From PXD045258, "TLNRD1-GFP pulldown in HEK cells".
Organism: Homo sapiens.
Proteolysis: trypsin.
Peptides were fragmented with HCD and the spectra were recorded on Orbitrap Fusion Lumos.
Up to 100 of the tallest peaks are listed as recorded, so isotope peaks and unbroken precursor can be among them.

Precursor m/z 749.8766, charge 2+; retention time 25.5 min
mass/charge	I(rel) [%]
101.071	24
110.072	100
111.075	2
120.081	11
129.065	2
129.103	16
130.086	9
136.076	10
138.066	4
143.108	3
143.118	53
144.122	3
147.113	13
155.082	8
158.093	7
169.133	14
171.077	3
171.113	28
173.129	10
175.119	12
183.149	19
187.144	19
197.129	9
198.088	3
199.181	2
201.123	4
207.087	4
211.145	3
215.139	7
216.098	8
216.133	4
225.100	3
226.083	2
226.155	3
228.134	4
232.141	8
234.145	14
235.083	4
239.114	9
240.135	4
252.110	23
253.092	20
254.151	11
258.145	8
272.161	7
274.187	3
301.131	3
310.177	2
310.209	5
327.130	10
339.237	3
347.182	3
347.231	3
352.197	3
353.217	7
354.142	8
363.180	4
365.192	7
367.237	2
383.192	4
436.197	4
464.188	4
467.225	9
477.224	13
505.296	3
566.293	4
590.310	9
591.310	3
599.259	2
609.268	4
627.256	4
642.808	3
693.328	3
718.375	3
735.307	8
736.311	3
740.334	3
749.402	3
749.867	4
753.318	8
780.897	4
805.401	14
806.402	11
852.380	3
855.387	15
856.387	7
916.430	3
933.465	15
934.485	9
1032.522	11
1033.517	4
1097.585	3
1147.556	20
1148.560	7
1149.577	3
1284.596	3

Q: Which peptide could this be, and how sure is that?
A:
#1 LTHDVQSQLNMGR	confident

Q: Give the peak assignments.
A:
175.119 → y1
232.141 → y2
363.180 → y3
477.224 → y4
590.310 → y5
718.375 → y6
805.401 → y7
933.465 → y8
1032.522 → y9
1147.556 → y10
1284.596 → y11
642.808 → y11^2
693.328 → y12^2
215.139 → b2
352.197 → b3
467.225 → b4
566.293 → b5
158.093 → y1-NH3
916.430 → y8-NH3
197.129 → b2-H2O
187.144 → a2
354.142 → int THD
101.071 → immonium Q
110.072 → immonium H
111.075 → immonium H iso1
591.310 → y5 iso1
806.402 → y7 iso1
1033.517 → y9 iso1
1148.560 → y10 iso1